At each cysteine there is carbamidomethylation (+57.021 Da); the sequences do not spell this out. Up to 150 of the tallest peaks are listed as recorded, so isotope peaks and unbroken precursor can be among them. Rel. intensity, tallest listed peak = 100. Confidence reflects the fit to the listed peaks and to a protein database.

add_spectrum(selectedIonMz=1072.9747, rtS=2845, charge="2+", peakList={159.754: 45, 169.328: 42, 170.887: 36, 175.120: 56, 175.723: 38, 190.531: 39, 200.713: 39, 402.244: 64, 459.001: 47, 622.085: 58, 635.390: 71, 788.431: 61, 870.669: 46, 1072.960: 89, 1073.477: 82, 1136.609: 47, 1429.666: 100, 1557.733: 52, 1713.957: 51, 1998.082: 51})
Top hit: GTEYHQSQCEHGITDVQR
Confidence: 90%
Close rivals: nothing close
Modified residues: only the fixed ones | Molecular formula: C87H133N29O33S | Error: +0.3 ppm | Cleavages seen: 5 of 17 | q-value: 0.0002 | Protein's organism: Leishmania tarentolae
Labelled peaks: 175.120: y1, 402.244: y3, 788.431: y7, 1429.666: y12, 1557.733: y13

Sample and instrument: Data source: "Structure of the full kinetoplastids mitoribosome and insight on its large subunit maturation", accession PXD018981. Organisms in this study: Leishmania tarentolae and Trypanosoma cruzi cruzi. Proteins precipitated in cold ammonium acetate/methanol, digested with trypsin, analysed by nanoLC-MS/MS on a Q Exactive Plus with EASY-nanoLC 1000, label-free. Enzyme used for proteolysis: trypsin. For these spectra the fragmentation method was HCD.